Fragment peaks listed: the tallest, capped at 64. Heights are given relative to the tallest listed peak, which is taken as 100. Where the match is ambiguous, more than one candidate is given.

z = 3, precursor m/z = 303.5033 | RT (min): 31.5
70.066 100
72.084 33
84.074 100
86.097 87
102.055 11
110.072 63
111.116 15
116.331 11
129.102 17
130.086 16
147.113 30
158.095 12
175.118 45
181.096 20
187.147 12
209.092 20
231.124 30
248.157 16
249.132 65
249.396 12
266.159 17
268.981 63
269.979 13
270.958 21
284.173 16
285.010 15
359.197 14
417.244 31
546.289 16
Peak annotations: 175.118 is y1 +R, 417.244 is y3 +LE, 546.289 is y4 +E, 266.159 is b2 +KH, 158.095 is y1-NH3, 249.132 is b2-NH3, 70.066 is immonium P, 86.097 is immonium L/I, 102.055 is immonium E, 110.072 is immonium H
Hits:
1. KHPELER, probability 0.95
Mods: none; Intensity explained: 49%; Bond coverage: 4 of 6; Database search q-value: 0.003; From protein: Ergothioneine transporter EgtUBC (egtUBC, A0A0H2ZQB9)

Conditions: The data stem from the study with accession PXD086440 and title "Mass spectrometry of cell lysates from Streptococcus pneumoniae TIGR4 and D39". Species listed for the study: Streptococcus pneumoniae TIGR4 and Streptococcus pneumoniae D39. Protein cleavage by trypsin. Which instrument? Q Exactive HF.